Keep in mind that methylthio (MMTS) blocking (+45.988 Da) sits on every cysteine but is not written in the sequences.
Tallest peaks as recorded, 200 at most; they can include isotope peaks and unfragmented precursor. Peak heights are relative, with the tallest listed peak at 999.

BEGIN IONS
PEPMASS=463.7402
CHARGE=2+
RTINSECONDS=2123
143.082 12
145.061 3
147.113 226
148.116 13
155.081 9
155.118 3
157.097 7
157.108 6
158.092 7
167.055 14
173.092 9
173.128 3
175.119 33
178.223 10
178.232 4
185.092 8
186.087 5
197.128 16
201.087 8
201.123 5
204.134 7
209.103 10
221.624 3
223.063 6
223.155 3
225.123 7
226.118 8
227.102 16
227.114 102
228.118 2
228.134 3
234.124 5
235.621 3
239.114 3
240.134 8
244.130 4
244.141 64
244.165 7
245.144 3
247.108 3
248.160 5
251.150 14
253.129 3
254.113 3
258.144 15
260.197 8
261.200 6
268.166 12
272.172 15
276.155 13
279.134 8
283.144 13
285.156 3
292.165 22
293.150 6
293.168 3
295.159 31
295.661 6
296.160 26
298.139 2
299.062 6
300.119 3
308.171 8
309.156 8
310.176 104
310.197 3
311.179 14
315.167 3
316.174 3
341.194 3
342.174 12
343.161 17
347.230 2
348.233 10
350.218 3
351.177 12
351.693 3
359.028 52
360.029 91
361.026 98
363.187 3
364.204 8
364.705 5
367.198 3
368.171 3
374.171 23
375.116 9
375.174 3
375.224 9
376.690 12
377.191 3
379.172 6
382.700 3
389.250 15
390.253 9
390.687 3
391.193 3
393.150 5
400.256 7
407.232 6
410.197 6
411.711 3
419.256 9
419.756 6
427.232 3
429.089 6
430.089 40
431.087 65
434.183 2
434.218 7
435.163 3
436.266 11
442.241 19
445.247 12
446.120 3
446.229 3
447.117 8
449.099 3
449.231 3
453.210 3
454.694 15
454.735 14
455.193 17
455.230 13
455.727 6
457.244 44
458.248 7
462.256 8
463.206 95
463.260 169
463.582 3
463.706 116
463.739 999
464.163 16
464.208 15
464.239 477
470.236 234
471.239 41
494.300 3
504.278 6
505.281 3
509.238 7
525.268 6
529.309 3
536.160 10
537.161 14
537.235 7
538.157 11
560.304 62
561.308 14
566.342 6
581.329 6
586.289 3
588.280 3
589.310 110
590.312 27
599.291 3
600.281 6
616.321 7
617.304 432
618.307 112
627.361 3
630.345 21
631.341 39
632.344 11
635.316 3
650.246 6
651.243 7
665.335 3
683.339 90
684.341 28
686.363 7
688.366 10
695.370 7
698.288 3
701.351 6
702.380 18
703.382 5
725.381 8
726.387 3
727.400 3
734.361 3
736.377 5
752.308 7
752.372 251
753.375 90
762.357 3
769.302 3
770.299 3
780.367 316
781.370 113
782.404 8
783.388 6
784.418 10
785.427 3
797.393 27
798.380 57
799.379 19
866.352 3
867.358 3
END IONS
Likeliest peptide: SRPEFYK
Confidence in the match: medium
Other candidates: -
Assigned peaks:
y1: 147.113
y1 isotope: 148.116
int PE: 227.102
b2-NH3: 227.114
b2-NH3 isotope: 228.118
b4^2: 235.621
b2: 244.141
b2 isotope: 245.144
y2-H2O: 292.165
y2-NH3: 293.150
y2-H2O isotope: 293.168
b5^2: 309.156
y2: 310.176
y2 isotope: 311.179
b3: 341.194
y5^2: 342.174
int PEF: 374.171
int PEF isotope: 375.174
b6^2: 390.687
y6-NH3^2: 411.711
a4: 442.241
b4-NH3: 453.210
precursor-H2O^2: 454.735
precursor-NH3^2: 455.230
precursor-NH3^2 isotope: 455.727
y3: 457.244
y3 isotope: 458.248
precursor^2: 463.739
precursor^2 isotope: 464.239
b4: 470.236
b4 isotope: 471.239
int PEFY: 537.235
y4: 586.289
a5: 589.310
a5 isotope: 590.312
b5-H2O: 599.291
b5-NH3: 600.281
b5: 617.304
b5 isotope: 618.307
y5-H2O: 665.335
y5: 683.339
y5 isotope: 684.341
a6: 752.372
a6 isotope: 753.375
b6-H2O: 762.357
b6: 780.367
b6 isotope: 781.370

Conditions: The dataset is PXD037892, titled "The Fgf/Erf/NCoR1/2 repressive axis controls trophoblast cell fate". Derived from Mus musculus. Experimental condition: strain: TSGFP trophoblast stem cell line; material: trophoblast stem cells; genotype: Tbl1x-3xFlag overexpression; treatment: PD0325901; dose: 3 µM; extract: anti-FLAG co-immunoprecipitation of nuclear extract, on-bead digest; method: Orbitrap Fusion Lumos. Protease: trypsin. Fragment ions were generated by HCD.